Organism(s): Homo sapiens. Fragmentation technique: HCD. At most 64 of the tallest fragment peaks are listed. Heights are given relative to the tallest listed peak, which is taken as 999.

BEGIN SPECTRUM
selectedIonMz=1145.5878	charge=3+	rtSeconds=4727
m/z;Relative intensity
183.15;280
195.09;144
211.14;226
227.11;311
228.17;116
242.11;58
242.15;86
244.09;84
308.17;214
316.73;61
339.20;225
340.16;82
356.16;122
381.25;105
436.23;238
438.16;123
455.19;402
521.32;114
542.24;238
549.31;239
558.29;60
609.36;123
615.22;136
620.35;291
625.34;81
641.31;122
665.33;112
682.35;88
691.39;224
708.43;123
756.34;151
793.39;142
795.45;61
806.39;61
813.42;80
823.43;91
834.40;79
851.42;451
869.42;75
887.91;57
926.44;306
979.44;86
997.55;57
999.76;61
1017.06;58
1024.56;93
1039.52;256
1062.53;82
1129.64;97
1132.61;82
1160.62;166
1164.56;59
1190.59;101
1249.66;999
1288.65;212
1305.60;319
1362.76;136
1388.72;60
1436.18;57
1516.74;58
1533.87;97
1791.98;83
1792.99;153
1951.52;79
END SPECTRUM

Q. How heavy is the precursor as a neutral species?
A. 3433.742 Da, from (m/z − 1.00728) × 3.

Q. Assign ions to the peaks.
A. [(227.11, "y2"), (356.16, "y3"), (542.24, "y4"), (641.31, "y5"), (756.34, "y6"), (869.42, "y7"), (926.44, "y8"), (1039.52, "y9"), (1249.66, "y11"), (625.34, "y11(2+)"), (1362.76, "y12"), (1791.98, "y17"), (1017.06, "y19(2+)"), (195.09, "b2"), (308.17, "b3"), (436.23, "b4"), (549.31, "b5"), (620.35, "b6"), (691.39, "b7"), (851.42, "b8"), (1062.53, "b10"), (1190.59, "b11"), (1305.60, "b12"), (834.40, "b8-NH3"), (1388.72, "b27-H2O(2+)"), (521.32, "a5"), (823.43, "a8"), (183.15, "int PL-CO"), (211.14, "int PL"), (242.15, "int LQ"), (244.09, "int QD"), (339.20, "int PLQ"), (340.16, "int PNQ"), (381.25, "int GLIP"), (455.19, "int PNQD"), (609.36, "int PLLGID"), (665.33, "int PNQDPL"), (1792.99, "y17 isotope")]

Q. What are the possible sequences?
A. GHLQIAAC(cam)PNQDPLQGTTGLIPLLGIDVWEHA
Match confidence: 99%
Competing matches: none in contention

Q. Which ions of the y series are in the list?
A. y2, y3, y4, y5, y6, y7, y8, y9, y11, y12, y17 and y19.

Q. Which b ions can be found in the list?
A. b2, b3, b4, b5, b6, b7, b8, b10, b11 and b12.